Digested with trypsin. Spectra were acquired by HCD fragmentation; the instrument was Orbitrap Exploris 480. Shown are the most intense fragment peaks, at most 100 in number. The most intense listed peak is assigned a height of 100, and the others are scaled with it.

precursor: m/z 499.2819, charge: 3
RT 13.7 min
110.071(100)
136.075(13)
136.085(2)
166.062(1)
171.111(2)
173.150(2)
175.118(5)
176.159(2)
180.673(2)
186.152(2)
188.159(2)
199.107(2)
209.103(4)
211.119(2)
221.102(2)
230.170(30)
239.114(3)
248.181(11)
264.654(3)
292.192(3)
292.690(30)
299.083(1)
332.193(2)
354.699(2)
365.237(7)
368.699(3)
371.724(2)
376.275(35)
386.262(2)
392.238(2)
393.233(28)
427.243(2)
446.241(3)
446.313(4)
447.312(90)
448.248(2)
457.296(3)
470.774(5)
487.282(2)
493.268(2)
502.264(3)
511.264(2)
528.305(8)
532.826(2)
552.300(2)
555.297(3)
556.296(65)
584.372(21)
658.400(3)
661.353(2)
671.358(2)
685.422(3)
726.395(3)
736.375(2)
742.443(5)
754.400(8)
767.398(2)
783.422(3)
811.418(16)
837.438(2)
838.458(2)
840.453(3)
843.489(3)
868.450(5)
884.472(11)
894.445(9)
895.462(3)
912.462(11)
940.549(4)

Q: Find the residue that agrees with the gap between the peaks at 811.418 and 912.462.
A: The gap amounts to 101.044; the matching residue is threonine (T) at residue mass 101.048.

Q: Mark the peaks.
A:
  110.071 imm H
  136.075 imm Y
  171.111 internal-PT-CO
  199.107 internal-PT
  209.103 internal-HA
  211.119 internal-TH-CO
  221.102 internal-TH-H2O
  230.170 cleaved tag
  239.114 internal-TH
  292.690 y3^2
  365.237 a1
  371.724 y5^2
  376.275 y1
  393.233 b1
  447.312 y2
  470.774 y7^2
  528.305 a2
  552.300 y8^2
  556.296 b2
  584.372 y3
  685.422 y4
  742.443 y5
  754.400 b4
  783.422 a5
  811.418 b5
  843.489 y6
  884.472 a6
  912.462 b6
  940.549 y7

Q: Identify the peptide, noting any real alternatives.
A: (+229.16)-YYPTGTHAK(+229.16)
Assignment confidence: 99%

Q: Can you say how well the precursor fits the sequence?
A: By calculation the m/z is 499.2818, which means an error of +0.1 ppm.